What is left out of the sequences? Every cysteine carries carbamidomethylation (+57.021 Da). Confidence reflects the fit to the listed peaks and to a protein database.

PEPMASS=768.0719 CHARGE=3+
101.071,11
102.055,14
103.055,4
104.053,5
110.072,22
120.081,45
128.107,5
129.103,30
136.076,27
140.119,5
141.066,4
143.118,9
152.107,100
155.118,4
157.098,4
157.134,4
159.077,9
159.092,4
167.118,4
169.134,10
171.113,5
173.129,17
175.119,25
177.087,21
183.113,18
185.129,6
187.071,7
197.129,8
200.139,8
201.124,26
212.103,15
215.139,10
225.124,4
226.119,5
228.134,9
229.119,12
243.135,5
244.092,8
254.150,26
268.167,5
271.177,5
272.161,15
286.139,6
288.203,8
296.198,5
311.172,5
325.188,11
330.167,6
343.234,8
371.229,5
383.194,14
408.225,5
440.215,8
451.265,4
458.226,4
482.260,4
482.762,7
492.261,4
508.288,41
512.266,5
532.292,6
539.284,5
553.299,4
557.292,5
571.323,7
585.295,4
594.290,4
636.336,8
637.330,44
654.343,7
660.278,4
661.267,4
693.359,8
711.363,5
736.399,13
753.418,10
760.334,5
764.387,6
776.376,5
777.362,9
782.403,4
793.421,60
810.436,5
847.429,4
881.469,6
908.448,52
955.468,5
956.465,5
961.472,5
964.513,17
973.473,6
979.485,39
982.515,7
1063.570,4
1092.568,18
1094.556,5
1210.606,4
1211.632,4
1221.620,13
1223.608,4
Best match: VTAVDAK(cr)GATVELADGVEGYLR
Certainty: 99%
Modifications: crotonylation on K7
Molecular formula: C101H164N26O35
Precursor error: +3.7 ppm
Cleavages seen: 19 of 21
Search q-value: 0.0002
Source protein: Small ribosomal subunit protein bS1 (rpsA, P0AG69)
Residues: 458-479
Species: Escherichia coli
Matched peaks: y1 (175.12), y2 (288.20), y3 (451.27), y4 (508.29), y5 (637.33), y6 (736.40), y7 (793.42), y8 (908.45), y9 (979.49), y10 (1092.57), y11 (1221.62), y13++ (711.36), b2 (201.12), b3 (272.16), b4 (371.23), b6 (557.29), b7 (753.42), b8 (810.44), b9 (881.47), b10 (982.52), y2-NH3 (271.18), y9-H2O (961.47), b2-H2O (183.11), b3-H2O (254.15), b6-H2O (539.28), b10-H2O (964.51), b10-H2O++ (482.76), b11-H2O (1063.57), b11-H2O++ (532.29), a2 (173.13), a4 (343.23), internal GV-CO (129.10), internal AV-CO (143.12), internal GV (157.10), internal LA-CO (157.13), internal DA-CO (159.08), internal AV (171.11), internal LA (185.13), internal DA (187.07), internal EL-CO (215.14), internal EL-H2O (225.12), internal VE (229.12), internal EL (243.14), internal ADG (244.09), internal AK(cr) (268.17), internal AVD (286.14), internal AK(cr)G (325.19), internal TVE (330.17), internal DAK(cr) (383.19), internal DAK(cr)G (440.22), internal VDAK(cr) (482.26), imm E (102.06), imm Y (136.08)

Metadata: Organism of origin: Escherichia coli. The sample was digested using trypsin. Recorded with HCD fragmentation (instrument: Q Exactive).